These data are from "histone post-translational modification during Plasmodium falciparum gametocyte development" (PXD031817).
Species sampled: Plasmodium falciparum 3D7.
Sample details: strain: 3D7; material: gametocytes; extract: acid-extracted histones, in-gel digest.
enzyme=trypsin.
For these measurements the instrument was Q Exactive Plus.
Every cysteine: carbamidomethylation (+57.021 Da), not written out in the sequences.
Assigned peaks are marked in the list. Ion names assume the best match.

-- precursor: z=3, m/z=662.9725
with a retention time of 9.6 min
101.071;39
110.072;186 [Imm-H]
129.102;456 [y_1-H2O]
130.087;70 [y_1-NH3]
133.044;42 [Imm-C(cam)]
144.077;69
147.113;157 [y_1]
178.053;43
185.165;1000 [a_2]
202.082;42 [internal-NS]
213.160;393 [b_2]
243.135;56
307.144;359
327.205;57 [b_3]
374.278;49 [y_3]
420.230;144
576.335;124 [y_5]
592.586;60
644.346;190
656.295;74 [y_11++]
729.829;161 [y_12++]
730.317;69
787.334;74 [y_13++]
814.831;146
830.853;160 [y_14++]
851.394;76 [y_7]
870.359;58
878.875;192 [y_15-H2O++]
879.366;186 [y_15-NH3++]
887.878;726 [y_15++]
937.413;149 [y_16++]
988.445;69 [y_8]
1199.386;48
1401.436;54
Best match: LVNSDFGEHHCDSDKVK
Est. probability: 99%
Mods: only the fixed ones | Elemental formula: C83H127N25O30S | Calculated mass: 1985.8901 Da | Precursor error: +2.8 ppm | Taxon: Plasmodium falciparum | Order not fixed by the main ion series: G7-H9, C11-D12, S13-D14, K15-V16